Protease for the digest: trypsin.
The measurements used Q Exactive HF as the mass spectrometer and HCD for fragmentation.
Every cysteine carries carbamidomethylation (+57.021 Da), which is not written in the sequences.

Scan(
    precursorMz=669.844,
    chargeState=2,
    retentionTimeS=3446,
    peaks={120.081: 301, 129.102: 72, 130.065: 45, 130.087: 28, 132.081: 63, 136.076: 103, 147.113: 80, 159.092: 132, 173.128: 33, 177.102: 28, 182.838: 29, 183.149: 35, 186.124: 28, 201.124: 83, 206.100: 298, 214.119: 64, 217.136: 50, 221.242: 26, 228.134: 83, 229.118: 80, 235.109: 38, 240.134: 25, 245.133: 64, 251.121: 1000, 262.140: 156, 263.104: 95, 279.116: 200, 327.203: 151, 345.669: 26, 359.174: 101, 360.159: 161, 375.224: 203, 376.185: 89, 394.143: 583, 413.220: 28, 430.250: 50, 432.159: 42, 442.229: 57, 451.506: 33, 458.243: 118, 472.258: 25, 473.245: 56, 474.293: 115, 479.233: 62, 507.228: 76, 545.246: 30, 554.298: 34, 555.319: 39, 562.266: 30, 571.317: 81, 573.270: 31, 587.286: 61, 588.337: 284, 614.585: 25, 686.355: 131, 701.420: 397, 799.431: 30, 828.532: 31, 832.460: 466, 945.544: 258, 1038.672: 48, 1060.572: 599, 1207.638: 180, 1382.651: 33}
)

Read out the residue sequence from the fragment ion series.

For precursor m/z 669.844 and charge 2+: neutral mass 1337.673 Da.

Starting from water plus a proton (19.018), the y series reads from the C-terminus:
y1 147.113: +128.095 = K
y2 262.140: +115.027 = D
y3 375.224: +113.084 = L/I
y4 474.293: +99.069 = V
y5 588.337: +114.044 = N
y6 701.420: +113.083 = L/I
y7 832.460: +131.040 = M
y8 945.544: +113.084 = L/I
y9 1060.572: +115.028 = D
y10 1207.638: +147.066 = F
MH+ - last y ion: 131.04 = M

b ions in order from the N-terminus, measured from a proton (1.007):
b2 279.116: +278.109 = a gap that could be D + Y, or F + M
b3 394.143: +115.027 = D
b4 507.228: +113.085 = L/I

The assignment is MFDLMINVLDK, and calculation gives its mass as 1337.672 Da. These steps cannot tell L from I.

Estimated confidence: firm
Assigned peaks:
120.081 immonium F
129.102 y1-H2O
130.087 y1-NH3
147.113 y1
186.124 int(NV-CO)
201.124 int(DL-CO)
214.119 int(NV)
217.136 int(LM-CO)
228.134 int(IN)
229.118 int(DL)
235.109 int(FD-CO)
245.133 int(LM)
251.121 a2
262.140 y2
263.104 int(FD)
279.116 b2
327.203 int(INV)
359.174 int(MIN)
360.159 int(DLM)
375.224 y3
376.185 int(FDL)
394.143 b3
442.229 int(NVLD)
458.243 int(MINV)
472.258 int(LMIN)
473.245 int(DLMI)
474.293 y4
479.233 a4
507.228 b4
588.337 y5
701.420 y6
832.460 y7
945.544 y8
1060.572 y9
1207.638 y10